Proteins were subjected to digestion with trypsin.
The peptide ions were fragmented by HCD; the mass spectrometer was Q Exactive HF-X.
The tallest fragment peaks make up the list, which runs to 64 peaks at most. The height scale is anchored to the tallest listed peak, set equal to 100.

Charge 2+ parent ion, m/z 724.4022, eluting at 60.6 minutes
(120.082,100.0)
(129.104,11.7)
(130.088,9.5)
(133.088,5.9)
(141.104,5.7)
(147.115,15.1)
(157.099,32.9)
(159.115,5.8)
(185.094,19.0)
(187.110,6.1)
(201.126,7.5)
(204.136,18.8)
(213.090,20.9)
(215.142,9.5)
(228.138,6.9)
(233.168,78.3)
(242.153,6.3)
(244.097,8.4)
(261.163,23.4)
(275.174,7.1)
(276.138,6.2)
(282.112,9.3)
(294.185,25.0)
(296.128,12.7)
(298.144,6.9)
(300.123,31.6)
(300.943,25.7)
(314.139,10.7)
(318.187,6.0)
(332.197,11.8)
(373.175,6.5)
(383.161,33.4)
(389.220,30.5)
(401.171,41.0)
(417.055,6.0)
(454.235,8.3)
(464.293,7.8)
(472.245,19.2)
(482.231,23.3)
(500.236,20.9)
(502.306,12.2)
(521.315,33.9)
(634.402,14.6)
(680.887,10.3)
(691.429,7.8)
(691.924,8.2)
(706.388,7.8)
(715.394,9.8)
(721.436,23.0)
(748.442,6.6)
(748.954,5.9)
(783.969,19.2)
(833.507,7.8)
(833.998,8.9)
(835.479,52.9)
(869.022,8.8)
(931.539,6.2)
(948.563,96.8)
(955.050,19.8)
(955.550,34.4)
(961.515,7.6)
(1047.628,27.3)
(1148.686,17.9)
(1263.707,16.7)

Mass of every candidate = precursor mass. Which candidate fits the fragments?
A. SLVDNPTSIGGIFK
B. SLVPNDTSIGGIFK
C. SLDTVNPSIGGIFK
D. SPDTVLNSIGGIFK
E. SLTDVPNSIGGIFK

Best fit: D
Matched b and y ion counts: 8 for A, 8 for B, 8 for C, 16 for D and 9 for E.

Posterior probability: 99%
Matched peaks:
Imm-F	120.082
y9	948.563
IF-CO internal	233.168
y8	835.479
b4	401.171
y5	521.315
b4-H2O	383.161
a2	157.099
b3	300.123
y10	1047.628
y2	294.185
IF internal	261.163
b5-H2O	482.231
y7	721.436
PD internal	213.090
b5	500.236
a5	472.245
b2	185.094
y11	1148.686
y12	1263.707
y1	147.115
y6	634.402
PDT-H2O internal	296.128
y1-H2O	129.104
PDT internal	314.139
y13^2	680.887
precursor-H2O^2	715.394
y1-NH3	130.088
b3-H2O	282.112
y4	464.293
TV internal	201.126
LN internal	228.138
a4	373.175
y9-NH3	931.539
GIF internal	318.187